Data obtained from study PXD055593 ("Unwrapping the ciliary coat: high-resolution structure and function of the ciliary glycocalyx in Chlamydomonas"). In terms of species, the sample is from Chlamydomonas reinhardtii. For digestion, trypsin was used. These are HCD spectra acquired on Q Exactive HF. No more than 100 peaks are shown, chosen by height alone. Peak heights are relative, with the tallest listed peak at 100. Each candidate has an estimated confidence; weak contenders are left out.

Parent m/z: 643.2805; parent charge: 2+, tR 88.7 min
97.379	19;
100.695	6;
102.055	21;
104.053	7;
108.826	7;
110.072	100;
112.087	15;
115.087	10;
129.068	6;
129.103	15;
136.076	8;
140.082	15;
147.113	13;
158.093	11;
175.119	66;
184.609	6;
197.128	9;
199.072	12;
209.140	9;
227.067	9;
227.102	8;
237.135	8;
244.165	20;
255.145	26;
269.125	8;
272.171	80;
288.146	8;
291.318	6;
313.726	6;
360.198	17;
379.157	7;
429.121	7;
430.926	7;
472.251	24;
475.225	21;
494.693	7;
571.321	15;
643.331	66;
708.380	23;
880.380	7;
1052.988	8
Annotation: [(175.119, "y1 +R"), (272.171, "y2 +P"), (472.251, "y4 +AE"), (571.321, "y5 +V"), (708.380, "y6 +H"), (158.093, "y1-NH3"), (255.145, "y2-NH3"), (227.067, "b2-H2O"), (429.121, "b4-H2O"), (102.055, "a1"), (209.140, "int HV-CO"), (227.102, "int EP"), (237.135, "int HV"), (104.053, "Imm-M"), (110.072, "Imm-H"), (112.087, "Imm-R-NH3")]
Rank 1: EDDSMHVAEPR [0.99]
Molecular formula: C51H80N16O21S
Calculated monoisotopic mass: 1284.5405 Da
Error: +4.6 ppm
Matched intensity: 58%
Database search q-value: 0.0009
Protein: RIB72 protein (CHLRE_02g091700v5, Q8LKK4)
Position in protein: 126-136
Taxon: Chlamydomonas reinhardtii
Residues whose order the peaks leave open: E1-M5, A8-E9